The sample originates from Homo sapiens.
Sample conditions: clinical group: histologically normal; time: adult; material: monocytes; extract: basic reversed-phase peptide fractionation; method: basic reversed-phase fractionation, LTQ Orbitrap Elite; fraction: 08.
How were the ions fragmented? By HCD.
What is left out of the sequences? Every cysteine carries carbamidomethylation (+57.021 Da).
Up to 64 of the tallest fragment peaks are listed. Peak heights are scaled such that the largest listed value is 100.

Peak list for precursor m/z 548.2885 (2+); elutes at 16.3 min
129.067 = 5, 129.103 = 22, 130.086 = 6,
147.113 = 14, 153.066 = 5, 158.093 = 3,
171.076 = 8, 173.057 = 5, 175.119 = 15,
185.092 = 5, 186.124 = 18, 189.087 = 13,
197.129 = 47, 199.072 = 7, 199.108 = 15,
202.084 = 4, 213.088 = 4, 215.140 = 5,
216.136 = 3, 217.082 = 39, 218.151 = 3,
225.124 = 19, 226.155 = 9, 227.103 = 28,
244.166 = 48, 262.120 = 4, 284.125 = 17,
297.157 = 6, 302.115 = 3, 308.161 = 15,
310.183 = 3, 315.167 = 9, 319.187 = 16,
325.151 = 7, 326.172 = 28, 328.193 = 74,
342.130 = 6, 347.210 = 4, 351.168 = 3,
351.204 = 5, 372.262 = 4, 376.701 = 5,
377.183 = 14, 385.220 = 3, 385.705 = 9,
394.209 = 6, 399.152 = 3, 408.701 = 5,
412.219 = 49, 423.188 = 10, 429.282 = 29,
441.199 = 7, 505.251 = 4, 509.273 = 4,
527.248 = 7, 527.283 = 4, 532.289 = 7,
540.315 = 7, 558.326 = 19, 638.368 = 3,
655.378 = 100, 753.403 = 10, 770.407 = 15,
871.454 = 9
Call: [-17.0265]-QITDPEGKPK
Confidence in the match: 99%
Other contenders: n/a
Error: +1.5 ppm | Bonds covered: 8 of 9 | Species: Homo sapiens
What each peak is:
129.067 = 5 "none", 129.103 = 22 "y1-H2O", 130.086 = 6 "y1-NH3",
147.113 = 14 "y1", 153.066 = 5 "none", 158.093 = 3 "none",
171.076 = 8 "none", 173.057 = 5 "none", 175.119 = 15 "none",
185.092 = 5 "DP-CO internal", 186.124 = 18 "GK internal", 189.087 = 13 "TD-CO internal",
197.129 = 47 "a2", 199.072 = 7 "TD-H2O internal", 199.108 = 15 "PE-CO internal",
202.084 = 4 "none", 213.088 = 4 "DP internal", 215.140 = 5 "IT internal",
216.136 = 3 "none", 217.082 = 39 "TD internal", 218.151 = 3 "none",
225.124 = 19 "b2", 226.155 = 9 "y2-H2O", 227.103 = 28 "PE internal",
244.166 = 48 "y2", 262.120 = 4 "none", 284.125 = 17 "PEG internal",
297.157 = 6 "EGK-H2O internal", 302.115 = 3 "none", 308.161 = 15 "b3-H2O",
310.183 = 3 "none", 315.167 = 9 "EGK internal", 319.187 = 16 "y6-H2O^2+",
325.151 = 7 "none", 326.172 = 28 "b3", 328.193 = 74 "y6^2+",
342.130 = 6 "DPE internal", 347.210 = 4 "none", 351.168 = 3 "none",
351.204 = 5 "none", 372.262 = 4 "y3", 376.701 = 5 "y7-H2O^2+",
377.183 = 14 "none", 385.220 = 3 "none", 385.705 = 9 "y7^2+",
394.209 = 6 "none", 399.152 = 3 "DPEG internal", 408.701 = 5 "none",
412.219 = 49 "PEGK internal", 423.188 = 10 "b4-H2O", 429.282 = 29 "y4",
441.199 = 7 "b4", 505.251 = 4 "none", 509.273 = 4 "PEGKP internal",
527.248 = 7 "none", 527.283 = 4 "none", 532.289 = 7 "none",
540.315 = 7 "y5-H2O", 558.326 = 19 "y5", 638.368 = 3 "none",
655.378 = 100 "y6", 753.403 = 10 "none", 770.407 = 15 "y7",
871.454 = 9 "y8"